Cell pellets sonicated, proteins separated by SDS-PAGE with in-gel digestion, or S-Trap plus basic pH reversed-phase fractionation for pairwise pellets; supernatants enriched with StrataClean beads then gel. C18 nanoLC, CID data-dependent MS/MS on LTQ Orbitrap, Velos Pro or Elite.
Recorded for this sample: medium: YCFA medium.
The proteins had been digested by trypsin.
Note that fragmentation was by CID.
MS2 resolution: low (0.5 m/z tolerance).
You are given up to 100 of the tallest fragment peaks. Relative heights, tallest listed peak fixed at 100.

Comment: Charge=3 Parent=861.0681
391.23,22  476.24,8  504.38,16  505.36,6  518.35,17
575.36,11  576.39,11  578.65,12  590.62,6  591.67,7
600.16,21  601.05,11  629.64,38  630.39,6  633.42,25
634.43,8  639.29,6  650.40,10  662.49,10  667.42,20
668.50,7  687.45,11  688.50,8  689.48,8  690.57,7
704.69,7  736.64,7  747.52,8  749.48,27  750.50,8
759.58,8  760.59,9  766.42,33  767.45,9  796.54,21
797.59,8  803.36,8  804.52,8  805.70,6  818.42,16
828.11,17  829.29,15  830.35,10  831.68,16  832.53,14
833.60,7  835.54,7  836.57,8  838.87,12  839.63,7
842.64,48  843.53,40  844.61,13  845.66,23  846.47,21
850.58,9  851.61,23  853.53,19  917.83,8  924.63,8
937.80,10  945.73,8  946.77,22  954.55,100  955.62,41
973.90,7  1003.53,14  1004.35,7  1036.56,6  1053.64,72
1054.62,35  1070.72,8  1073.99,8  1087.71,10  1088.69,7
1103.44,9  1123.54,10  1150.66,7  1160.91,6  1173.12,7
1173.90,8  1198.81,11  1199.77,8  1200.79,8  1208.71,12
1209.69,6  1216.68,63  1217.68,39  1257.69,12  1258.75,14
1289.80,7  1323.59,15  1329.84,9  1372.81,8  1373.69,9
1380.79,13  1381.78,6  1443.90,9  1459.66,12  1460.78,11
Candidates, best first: {"YNHSMIVTYVDPSQDAAIAEN(deam)GGK": "strong, 90%"}
Error: +0.9 ppm
Explained intensity: 13%
Measured neutral mass: 2580.182 Da
Annotated peaks:
* 576.39 = y6
* 633.42 = b5
* 634.43 = b5 isotope
* 662.49 = b11++
* 687.45 = y14++
* 760.59 = y8
* 818.42 = y16++ or b14++
* 831.68 = y9
* 845.66 = b7
* 946.77 = y10 or b8
* 1208.71 = b10
* 1209.69 = b10 isotope
* 1258.75 = y13
* 1373.69 = y14